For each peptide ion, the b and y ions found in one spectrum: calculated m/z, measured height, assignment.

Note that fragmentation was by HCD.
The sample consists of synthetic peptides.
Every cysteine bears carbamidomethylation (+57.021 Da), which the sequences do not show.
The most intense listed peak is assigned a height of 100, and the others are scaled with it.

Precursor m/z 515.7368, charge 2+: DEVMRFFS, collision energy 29
925.4236: 14 (b7)
786.3967: 100 (y6)
778.3552: 21 (b6)
687.3283: 82 (y5)
631.2868: 10 (b5)
556.2878: 21 (y4)
393.7020: 4 (y6^2)
389.6812: 3 (b6^2)
344.1452: 12 (b3)
316.1471: 12 (b5^2)
253.1183: 10 (y2)
245.0768: 88 (b2)
106.0499: 22 (y1)

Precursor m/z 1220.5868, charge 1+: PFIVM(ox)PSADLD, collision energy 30
1087.5492: 6 (b10)
974.4652: 16 (b9)
859.4382: 6 (b8)
764.3131: 23 (y7)
617.2777: 100 (y6)
604.3163: 51 (b5)
520.2249: 5 (y5)
457.2809: 54 (b4)
358.2125: 77 (b3)
245.1284: 81 (b2)

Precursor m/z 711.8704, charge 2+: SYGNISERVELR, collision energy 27
1248.6219: 9 (b11)
1135.5378: 48 (b10)
1006.4952: 2 (b9)
907.4268: 3 (b8)
672.4152: 7 (y5)
668.3544: 2 (y11^2)
586.8228: 4 (y10^2)
558.3120: 2 (y9^2)
535.2511: 4 (b5)
516.3140: 4 (y4)
501.2906: 1 (y8^2)
422.1670: 8 (b4)
417.2456: 3 (y3)
308.1241: 4 (b3)
288.2030: 100 (y2)
251.1026: 8 (b2)
175.1190: 28 (y1)

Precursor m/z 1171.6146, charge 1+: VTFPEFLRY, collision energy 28
990.5407: 94 (b8)
971.4985: 15 (y7)
834.4396: 12 (b7)
824.4301: 31 (y6)
721.3555: 20 (b6)
598.3348: 100 (y4)
574.2871: 12 (b5)
338.1823: 9 (y2)

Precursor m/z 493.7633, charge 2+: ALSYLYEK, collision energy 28
915.4822: 3 (y7)
802.3981: 100 (y6)
715.3661: 13 (y5)
552.3028: 13 (y4)
458.2448: 2 (y7^2)
439.2187: 12 (y3)
401.7027: 1 (y6^2)
276.1554: 5 (y2)
272.1605: 4 (b3)
185.1284: 28 (b2)
147.1128: 3 (y1)

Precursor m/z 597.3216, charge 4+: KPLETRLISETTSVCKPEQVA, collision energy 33
1167.6732: 8 (b10)
1035.5486: 9 (b18^2)
951.5986: 9 (b8)
922.5009: 9 (b16^2)
858.4535: 64 (b15^2)
831.4029: 39 (y7)
778.4381: 73 (b14^2)
728.9039: 100 (b13^2)
690.7015: 41 (b18^3)
685.3879: 70 (b12^2)
647.6873: 6 (b17^3)
634.8641: 68 (b11^2)
584.3402: 71 (b10^2)
569.3293: 5 (b5)
543.2773: 21 (y5)
519.8190: 12 (b9^2)
476.3029: 18 (b8^2)
468.2816: 9 (b4)
465.7393: 3 (y8^2)
339.2391: 6 (b3)
317.1819: 6 (y3)
226.1550: 24 (b2)
189.1234: 64 (y2)

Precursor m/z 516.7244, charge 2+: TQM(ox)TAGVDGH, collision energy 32
803.3352: 72 (y8)
656.2998: 55 (y7)
555.2521: 48 (y6)
484.2150: 47 (y5)
427.1936: 16 (y4)
328.1252: 31 (y3)
230.1135: 100 (b2)
213.0982: 32 (y2)
156.0768: 45 (y1)

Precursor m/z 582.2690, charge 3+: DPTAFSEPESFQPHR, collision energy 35
1213.5596: 14 (y10)
1126.5276: 6 (y9)
997.4850: 78 (y8)
900.4323: 27 (y7)
771.3896: 65 (y6)
748.3148: 9 (b7)
684.3576: 25 (y5)
537.2892: 21 (y4)
532.2402: 10 (b5)
499.2462: 48 (y8^2)
409.2306: 100 (y3)
385.1718: 13 (b4)
314.1347: 29 (b3)
312.1779: 9 (y2)
213.0870: 19 (b2)
205.1190: 6 (y3^2)
175.1190: 31 (y1)